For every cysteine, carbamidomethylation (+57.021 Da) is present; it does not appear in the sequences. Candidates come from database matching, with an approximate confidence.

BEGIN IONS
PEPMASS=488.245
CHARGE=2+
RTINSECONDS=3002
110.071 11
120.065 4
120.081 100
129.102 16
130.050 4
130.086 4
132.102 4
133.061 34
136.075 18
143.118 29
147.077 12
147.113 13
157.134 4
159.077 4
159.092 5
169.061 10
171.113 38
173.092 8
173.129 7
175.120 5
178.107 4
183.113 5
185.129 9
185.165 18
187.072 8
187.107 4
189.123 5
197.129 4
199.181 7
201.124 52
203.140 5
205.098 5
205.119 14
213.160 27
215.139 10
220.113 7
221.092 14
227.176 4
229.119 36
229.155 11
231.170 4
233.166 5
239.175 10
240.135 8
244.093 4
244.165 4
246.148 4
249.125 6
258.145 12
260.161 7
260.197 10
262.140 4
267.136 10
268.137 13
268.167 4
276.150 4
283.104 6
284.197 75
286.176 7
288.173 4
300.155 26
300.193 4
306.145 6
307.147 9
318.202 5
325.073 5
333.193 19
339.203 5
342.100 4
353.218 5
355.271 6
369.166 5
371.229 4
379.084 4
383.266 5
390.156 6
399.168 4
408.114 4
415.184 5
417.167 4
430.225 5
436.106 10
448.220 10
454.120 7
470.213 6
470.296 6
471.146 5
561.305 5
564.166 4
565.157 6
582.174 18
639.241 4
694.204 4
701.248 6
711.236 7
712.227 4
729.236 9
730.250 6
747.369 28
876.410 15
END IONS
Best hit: VEGEIDWK 99%
Mods: none
Chemical formula: C44H66N10O15
Calculated monoisotopic mass: 974.4709 Da
Cleavages seen: 6 of 7
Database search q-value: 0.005
From protein: Transmembrane 4 L six family member 5 (tm4sf5, Q6DHT3)
Position in protein: 118-125
Observed mass: 974.475 Da
Termini: one end was not made by the enzyme
Ions assigned:
* 201.124 = a2
* 229.119 = b2
* 747.369 = y6
* 333.193 = y2
* 129.102 = y1-H2O
* 876.410 = y7
* 147.113 = y1
* 258.145 = a3
* 448.220 = y3
* 561.305 = y4
* 159.092 = imm(W)
* 415.184 = b4
* 130.086 = y1-NH3

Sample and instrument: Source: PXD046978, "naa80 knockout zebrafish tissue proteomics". Organism: Danio rerio. The sample: material: gut; genotype: wild type. Proteolysis: trypsin. Instrument used: Orbitrap Exploris 480. Fragmentation used: HCD.